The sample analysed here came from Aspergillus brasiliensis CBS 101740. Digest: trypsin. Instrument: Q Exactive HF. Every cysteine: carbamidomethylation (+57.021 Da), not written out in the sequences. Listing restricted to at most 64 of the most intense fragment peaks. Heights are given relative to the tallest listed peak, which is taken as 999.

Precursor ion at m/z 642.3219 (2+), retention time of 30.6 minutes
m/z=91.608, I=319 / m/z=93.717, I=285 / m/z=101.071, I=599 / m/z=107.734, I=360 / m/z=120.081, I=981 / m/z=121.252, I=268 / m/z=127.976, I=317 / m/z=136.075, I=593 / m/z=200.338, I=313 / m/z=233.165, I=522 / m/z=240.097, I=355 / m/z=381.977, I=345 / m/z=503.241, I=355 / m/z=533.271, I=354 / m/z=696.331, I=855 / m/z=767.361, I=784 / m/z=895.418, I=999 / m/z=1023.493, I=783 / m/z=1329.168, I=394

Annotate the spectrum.
533.271  y4
696.331  y5 +Y
767.361  y6 +A
895.418  y7 +Q
1023.493  y8 +Q
503.241  y8-H2O++
233.165  a2
101.071  imm Q
120.081  imm F
136.075  imm Y

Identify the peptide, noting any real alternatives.
LFQQAYEQTR (confidence 99%)

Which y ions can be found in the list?
y4, y5, y6, y7 and y8.

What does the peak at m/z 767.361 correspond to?
The signal at m/z 767.361 corresponds to y6, namely the last 6 residues (AYEQTR), charge 1+.

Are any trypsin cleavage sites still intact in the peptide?
There are none.

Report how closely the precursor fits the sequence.
Since the calculated m/z is 642.3226, the error works out to -1.1 ppm.